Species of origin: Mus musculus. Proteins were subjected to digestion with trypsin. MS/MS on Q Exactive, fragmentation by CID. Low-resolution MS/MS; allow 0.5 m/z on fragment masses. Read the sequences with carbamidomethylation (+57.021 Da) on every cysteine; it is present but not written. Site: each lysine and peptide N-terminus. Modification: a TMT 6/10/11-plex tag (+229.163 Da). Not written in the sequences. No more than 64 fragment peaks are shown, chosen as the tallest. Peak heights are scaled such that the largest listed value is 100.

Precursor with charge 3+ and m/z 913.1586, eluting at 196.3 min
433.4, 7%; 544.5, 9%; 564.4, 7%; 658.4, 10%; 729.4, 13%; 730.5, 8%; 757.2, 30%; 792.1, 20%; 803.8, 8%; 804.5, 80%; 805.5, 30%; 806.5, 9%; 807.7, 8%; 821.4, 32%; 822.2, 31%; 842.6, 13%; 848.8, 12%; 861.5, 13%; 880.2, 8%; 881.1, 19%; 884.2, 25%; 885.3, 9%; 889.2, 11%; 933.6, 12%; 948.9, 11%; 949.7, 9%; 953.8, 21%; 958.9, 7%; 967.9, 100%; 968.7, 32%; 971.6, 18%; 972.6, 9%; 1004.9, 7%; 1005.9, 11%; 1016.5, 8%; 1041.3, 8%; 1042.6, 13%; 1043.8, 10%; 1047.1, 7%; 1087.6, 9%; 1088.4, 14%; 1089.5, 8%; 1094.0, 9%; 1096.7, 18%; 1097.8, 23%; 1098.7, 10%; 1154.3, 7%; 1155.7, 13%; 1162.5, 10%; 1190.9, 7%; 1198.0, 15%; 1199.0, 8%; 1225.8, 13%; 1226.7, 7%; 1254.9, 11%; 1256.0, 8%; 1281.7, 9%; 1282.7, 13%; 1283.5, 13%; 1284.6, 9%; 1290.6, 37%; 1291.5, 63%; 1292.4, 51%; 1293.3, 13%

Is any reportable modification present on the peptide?
Yes, it has methylation on E15.

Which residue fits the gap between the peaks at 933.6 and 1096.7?
Delta = 163.1; match: tyrosine (Y) (residue mass 163.1).

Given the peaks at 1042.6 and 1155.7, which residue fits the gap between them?
gap=113.1; residue=leucine or isoleucine (L/I); residue mass=113.1

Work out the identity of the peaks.
433.4	y2
564.4	y3
804.5	y5
933.6	y6
1096.7	y7
1225.8	y8
792.1	y9(2+)
848.8	y10(2+)
884.2	y11(2+)
948.9	y12(2+)
1097.8	y15(2+)
1162.5	y16(2+)
1198.0	y17(2+)
544.5	b3
658.4	b4
729.4	b5
842.6	b6
971.6	b7
1042.6	b8
1155.7	b9
757.2	b10(2+)
821.4	b11(2+)
967.9	b13(2+)
1087.6	b15(2+)
730.5	b5 isotope
805.5	y5 isotope
972.6	b7 isotope
1226.7	y8 isotope

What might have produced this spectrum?
NAENAIEALKEYEPE[+14.0157]MGK
Assignment confidence: probable, 90%